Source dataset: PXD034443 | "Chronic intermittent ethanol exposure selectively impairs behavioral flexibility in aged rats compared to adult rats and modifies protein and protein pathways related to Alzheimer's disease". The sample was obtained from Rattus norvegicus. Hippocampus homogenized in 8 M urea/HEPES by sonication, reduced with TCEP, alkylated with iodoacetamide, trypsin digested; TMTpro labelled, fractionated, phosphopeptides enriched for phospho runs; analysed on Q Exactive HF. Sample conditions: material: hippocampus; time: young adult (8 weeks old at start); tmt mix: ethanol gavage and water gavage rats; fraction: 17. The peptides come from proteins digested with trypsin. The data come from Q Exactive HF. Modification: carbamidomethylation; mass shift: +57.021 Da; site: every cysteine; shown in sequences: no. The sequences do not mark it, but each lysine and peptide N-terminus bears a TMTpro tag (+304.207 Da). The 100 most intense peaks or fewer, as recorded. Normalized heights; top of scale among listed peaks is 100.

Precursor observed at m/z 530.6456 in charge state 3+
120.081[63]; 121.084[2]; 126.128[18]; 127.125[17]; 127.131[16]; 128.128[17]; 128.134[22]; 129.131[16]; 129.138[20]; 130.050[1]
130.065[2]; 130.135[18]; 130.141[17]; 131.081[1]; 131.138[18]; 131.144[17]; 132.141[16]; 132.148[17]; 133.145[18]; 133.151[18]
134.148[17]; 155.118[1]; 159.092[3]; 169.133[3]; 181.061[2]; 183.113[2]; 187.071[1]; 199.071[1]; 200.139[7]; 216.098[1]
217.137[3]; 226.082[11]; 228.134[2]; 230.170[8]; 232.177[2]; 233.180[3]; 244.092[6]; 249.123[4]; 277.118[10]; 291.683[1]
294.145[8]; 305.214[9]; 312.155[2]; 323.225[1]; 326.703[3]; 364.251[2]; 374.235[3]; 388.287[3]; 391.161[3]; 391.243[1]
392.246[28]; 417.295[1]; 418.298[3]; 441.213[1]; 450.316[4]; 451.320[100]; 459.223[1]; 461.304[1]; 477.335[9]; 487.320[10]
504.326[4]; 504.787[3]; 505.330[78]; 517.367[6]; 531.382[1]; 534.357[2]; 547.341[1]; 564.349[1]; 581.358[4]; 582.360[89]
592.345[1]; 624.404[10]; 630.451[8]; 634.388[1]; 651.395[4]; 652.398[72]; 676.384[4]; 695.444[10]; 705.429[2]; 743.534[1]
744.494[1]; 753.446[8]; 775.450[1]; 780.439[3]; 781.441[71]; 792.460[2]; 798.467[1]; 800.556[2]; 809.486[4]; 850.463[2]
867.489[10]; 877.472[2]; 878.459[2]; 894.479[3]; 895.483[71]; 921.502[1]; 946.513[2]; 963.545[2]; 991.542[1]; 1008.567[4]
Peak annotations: y1+ +K = 451.320, y2+ +M = 582.360, y2++ = 291.683, y3+ +L = 695.444, y4+ +N = 809.486, b1+ +S = 392.246, b2+ +I = 505.330, b3+ +F = 652.398, b4+ +E = 781.441, b5+ +N = 895.483, b6+ +L = 1008.567, y2-H2O+ = 564.349, y4-NH3+ = 792.460, y5-NH3+ = 921.502, b2-H2O+ = 487.320, b3-H2O+ = 634.388, b5-H2O+ = 877.472, b5-NH3+ = 878.459, b6-NH3+ = 991.542, a1+ = 364.251, a2+ = 477.335, a3+ = 624.404, a4+ = 753.446, a5+ = 867.489, int. NL-CO = 200.139, int. EN-CO = 216.098, int. EN-H2O = 226.082, int. NL = 228.134, int. EN = 244.092, int. FE-CO = 249.123, int. FE = 277.118, int. FEN = 391.161, imm. F = 120.081, cleaved tag = 305.214, tag reporter = 126.128, tag reporter = 127.125, tag reporter = 127.131, tag reporter = 128.128, tag reporter = 128.134, tag reporter = 129.131, tag reporter = 129.138, tag reporter = 130.135, tag reporter = 130.141, tag reporter = 131.138, tag reporter = 131.144, tag reporter = 132.141, tag reporter = 132.148, tag reporter = 133.145, tag reporter = 133.151, tag reporter = 134.148, imm. F M+1 = 121.084
Best candidate: SIFENLMK [very strong, 99%]
Modified residues: only the fixed ones
Elemental formula: C60[13C]14H122N12[15N]4O19S
Calculated mass: 1588.9144 Da
Precursor error: +0.4 ppm
Intensity explained: 89%
From protein: Phosphatidylinositol-3,5-bisphosphate 3-phosphatase MTMR2 (Mtmr2, A6JN73)
Residues: 174-181
Taxon: Rattus norvegicus
Precursor neutral mass: 1588.915 Da
Order taken from the database: none